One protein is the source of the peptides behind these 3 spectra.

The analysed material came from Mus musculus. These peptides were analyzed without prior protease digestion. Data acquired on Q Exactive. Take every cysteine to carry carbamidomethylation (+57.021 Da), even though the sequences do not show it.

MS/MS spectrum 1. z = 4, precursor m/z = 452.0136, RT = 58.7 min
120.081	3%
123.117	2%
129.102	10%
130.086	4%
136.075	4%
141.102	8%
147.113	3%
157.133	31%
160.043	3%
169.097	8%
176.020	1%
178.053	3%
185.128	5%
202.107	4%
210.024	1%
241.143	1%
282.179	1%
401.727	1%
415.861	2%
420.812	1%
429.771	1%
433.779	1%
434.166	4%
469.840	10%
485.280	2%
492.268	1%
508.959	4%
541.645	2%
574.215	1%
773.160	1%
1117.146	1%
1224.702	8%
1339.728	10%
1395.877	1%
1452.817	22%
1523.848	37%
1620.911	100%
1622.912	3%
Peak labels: y1 at 147.113, y7^2+ at 492.268, y9 at 1224.702, y10 at 1339.728, y11 at 1452.817, y12 at 1523.848, y13 at 1620.911, b2 at 185.128, b3 at 282.179, y1-H2O at 129.102, y1-NH3 at 130.086, a2 at 157.133, int PA-CO at 141.102, int PA at 169.097, immonium F at 120.081, immonium Y at 136.075
Best hit: AIPALDKLQRFLYEK
Assignment confidence: confident

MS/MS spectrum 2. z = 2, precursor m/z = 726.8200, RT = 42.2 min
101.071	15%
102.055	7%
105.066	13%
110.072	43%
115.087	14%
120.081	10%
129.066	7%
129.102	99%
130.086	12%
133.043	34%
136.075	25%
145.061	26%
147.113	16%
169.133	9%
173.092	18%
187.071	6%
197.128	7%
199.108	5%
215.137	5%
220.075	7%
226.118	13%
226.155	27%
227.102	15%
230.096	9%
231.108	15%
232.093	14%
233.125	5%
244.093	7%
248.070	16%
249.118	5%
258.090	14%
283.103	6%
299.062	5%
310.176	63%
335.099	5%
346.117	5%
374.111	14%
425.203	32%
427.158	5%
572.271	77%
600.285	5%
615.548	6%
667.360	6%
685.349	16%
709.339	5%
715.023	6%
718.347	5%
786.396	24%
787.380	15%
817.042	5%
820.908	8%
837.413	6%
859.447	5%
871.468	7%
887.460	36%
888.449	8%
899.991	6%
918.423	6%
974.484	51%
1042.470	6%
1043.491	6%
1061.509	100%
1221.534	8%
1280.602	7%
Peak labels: y1 at 147.113, y2 at 310.176, y3 at 425.203, y4 at 572.271, y5 at 685.349, y6 at 786.396, y7 at 887.460, y8 at 974.484, y9 at 1061.509, y10 at 1221.534, b2 at 145.061, b3 at 232.093, y1-H2O at 129.102, y1-NH3 at 130.086, y9-H2O at 1043.491, b4-H2O at 374.111, int TI-H2O at 197.128, int TI at 215.137, int SC-CO at 220.075, int SC at 248.070, int SCS at 335.099, immonium F at 120.081, immonium C(cam) at 133.043, immonium Y at 136.075
Best hit: SGSCSSTTIFDYK
Assignment confidence: confident

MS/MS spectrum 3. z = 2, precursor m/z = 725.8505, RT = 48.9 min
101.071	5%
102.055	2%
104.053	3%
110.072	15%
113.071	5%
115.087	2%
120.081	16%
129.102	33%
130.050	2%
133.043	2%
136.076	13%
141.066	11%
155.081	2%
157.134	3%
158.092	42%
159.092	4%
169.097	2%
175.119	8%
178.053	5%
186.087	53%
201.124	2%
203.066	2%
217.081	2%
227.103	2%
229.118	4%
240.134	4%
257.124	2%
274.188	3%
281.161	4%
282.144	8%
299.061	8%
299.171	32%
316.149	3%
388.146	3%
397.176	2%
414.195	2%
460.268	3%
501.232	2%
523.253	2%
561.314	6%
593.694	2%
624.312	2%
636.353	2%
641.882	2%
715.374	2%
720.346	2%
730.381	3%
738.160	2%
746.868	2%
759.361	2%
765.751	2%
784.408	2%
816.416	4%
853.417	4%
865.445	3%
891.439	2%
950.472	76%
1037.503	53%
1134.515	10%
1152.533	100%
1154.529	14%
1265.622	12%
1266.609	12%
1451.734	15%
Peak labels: y1 at 175.119, y2 at 274.188, y3 at 460.268, y4 at 561.314, y6 at 853.417, y7 at 950.472, y8 at 1037.503, y9 at 1152.533, y10 at 1265.622, b2 at 186.087, b3 at 299.171, b4 at 414.195, b5 at 501.232, y9-H2O at 1134.515, y10-H2O^2+ at 624.312, b3-H2O at 281.161, b3-NH3 at 282.144, b4-NH3 at 397.176, a2 at 158.092, int ID-CO at 201.124, int DS at 203.066, int PE at 227.103, int ID at 229.118, int IDS at 316.149, immonium E at 102.055, immonium Y at 136.076, immonium W at 159.092
Best hit: NAIDSPEYTWVR
Assignment confidence: confident

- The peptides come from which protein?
  Gastrokine-2 (Gkn2, Q9CQS6).

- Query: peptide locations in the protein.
  SGSCSSTTIFDYK (55-67), AIPALDKLQRFLYEK (90-104), NAIDSPEYTWVR (108-119).

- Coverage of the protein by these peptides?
  Of the 184 residues in the protein, the peptides cover 40, or 22%.